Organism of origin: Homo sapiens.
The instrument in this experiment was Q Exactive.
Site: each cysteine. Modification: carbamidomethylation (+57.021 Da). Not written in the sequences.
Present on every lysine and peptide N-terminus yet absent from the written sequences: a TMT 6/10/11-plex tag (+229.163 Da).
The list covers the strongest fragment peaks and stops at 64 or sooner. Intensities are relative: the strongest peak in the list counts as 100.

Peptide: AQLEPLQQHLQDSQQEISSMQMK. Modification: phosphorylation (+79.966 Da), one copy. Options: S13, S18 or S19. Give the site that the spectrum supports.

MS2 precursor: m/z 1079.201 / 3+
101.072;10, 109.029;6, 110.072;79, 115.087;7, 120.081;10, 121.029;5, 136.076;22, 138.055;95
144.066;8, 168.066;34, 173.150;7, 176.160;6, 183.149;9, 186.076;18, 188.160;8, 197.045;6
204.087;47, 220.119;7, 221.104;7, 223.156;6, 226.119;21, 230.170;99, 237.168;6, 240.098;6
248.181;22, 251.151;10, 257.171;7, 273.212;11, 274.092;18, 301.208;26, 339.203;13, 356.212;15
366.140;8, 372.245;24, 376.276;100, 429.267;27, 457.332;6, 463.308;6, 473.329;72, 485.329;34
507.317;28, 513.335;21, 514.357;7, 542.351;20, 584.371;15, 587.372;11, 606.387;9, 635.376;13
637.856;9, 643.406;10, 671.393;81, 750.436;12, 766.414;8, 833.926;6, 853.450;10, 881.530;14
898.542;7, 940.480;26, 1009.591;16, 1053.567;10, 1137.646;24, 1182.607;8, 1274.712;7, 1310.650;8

ion(s): y_6 at 940.480, y_7 at 1053.567 and y_8 at 1182.607 | fits: S13 | does not fit: S18. y_5 at 853.450, y_6 at 940.480 and y_7 at 1053.567 can be matched with the modification on S13, but not with it on S19. The peptide is AQLEPLQQHLQDS[Phospho]QQEISSMQMK, with the modification on S13.

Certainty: near certain, 99%
Annotation: [(101.072, "immonium Q"), (110.072, "immonium H"), (223.156, "int(HL-28)"), (230.170, "intact tag"), (251.151, "int(HL)"), (273.212, "a_1"), (301.208, "b_1"), (339.203, "int(PLQ)"), (376.276, "y_1"), (429.267, "b_2"), (507.317, "y_2"), (514.357, "a_3"), (542.351, "b_3"), (635.376, "y_3"), (637.856, "b_9(2+)"), (643.406, "a_4"), (671.393, "b_4"), (750.436, "b_5-18"), (766.414, "y_4"), (853.450, "y_5"), (881.530, "b_6"), (940.480, "y_6"), (1009.591, "b_7"), (1053.567, "y_7"), (1137.646, "b_8"), (1182.607, "y_8"), (1274.712, "b_9")]